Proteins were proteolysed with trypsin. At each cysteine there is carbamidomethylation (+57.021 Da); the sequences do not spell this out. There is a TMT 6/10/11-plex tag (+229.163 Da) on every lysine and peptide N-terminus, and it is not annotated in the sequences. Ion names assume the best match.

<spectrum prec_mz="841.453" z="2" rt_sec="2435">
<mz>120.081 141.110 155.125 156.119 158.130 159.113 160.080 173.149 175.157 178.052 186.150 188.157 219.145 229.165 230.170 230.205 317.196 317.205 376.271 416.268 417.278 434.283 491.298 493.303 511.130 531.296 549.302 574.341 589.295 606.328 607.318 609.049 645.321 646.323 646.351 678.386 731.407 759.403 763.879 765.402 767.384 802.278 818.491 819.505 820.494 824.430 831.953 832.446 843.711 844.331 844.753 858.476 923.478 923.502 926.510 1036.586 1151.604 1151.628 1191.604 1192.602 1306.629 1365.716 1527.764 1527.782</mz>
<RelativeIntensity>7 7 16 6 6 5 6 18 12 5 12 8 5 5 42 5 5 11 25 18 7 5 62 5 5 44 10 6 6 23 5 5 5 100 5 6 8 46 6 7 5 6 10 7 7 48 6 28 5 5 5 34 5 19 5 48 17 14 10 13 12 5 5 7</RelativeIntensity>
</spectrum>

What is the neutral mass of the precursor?
Subtract 1.00728 from the m/z and multiply the result by 2: 1680.891 Da.

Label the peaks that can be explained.
- y1 +K, 376.271
- y2 +D, 491.298
- y3 +D, 606.328
- y5 +FA, 824.430
- y6 +V, 923.502
- y7 +I, 1036.586
- y8 +D, 1151.604
- y10 +VD, 1365.716
- b1 +S, 317.205
- b2 +V, 416.268
- b3 +D, 531.296
- b4 +D, 646.323
- b5 +I, 759.403
- b6 +V, 858.476
- b9 +FAD, 1191.604
- b10 +D, 1306.629
- y3-NH3, 589.295
- a5, 731.407
- precursor-H2O(2+), 832.446
- F immonium, 120.081
- cleaved tag, 230.170
- b9 13C, 1192.602

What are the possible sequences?
SVDDIVFADDK
Confidence: firm, 99%

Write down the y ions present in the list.
y1, y2, y3, y5, y6, y7, y8 and y10.

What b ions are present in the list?
b1, b2, b3, b4, b5, b6, b9 and b10.